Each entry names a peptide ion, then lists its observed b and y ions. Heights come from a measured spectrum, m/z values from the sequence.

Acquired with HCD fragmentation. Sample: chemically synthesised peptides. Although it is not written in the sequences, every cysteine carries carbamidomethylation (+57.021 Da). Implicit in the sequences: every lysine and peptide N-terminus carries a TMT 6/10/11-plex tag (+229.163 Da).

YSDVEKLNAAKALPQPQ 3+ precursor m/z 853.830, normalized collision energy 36
```text
• 147.076	18% (y1)
• 244.129	100% (y2)
• 393.234	7% (b1)
• 469.241	7% (y4)
• 480.266	2% (b2)
• 582.325	1% (y5)
• 590.834	9% (b6^2)
• 595.292	21% (b3)
• 633.872	1% (y10^2)
• 647.376	7% (b7^2)
• 690.414	2% (y11^2)
• 694.361	3% (b4)
• 704.398	8% (b8^2)
• 739.916	6% (b9^2)
• 775.435	6% (b10^2)
• 823.404	6% (b5)
• 954.064	19% (b11^2)
• 989.582	20% (b12^2)
• 1010.620	1% (y7)
• 1046.125	15% (b13^2)
• 1081.657	3% (y8)
• 1094.651	1% (b14^2)
• 1152.694	1% (y9)
• 1158.680	6% (b15^2)
• 1180.661	2% (b6)
• 1293.745	2% (b7)
• 1478.826	1% (b9)
• 1549.863	1% (b10)
```

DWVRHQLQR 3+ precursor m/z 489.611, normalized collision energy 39
```text
• 175.119	100% (y1)
• 303.178	9% (y2)
• 341.193	20% (y5^2)
• 345.197	76% (b1)
• 393.727	25% (b4^2)
• 416.262	20% (y3)
• 419.244	5% (y6^2)
• 462.256	36% (b5^2)
• 468.778	18% (y7^2)
• 526.285	45% (b6^2)
• 531.276	35% (b2)
• 544.320	33% (y4)
• 561.818	76% (y8^2)
• 582.827	25% (b7^2)
• 630.345	22% (b3)
• 646.857	29% (b8^2)
• 681.379	47% (y5)
```

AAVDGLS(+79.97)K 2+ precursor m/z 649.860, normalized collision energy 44
```text
• 301.207	83% (b1)
• 372.244	100% (b2)
• 376.276	57% (y1)
• 471.313	36% (b3)
• 586.340	81% (b4)
• 643.361	24% (b5)
• 756.445	7% (b6)
```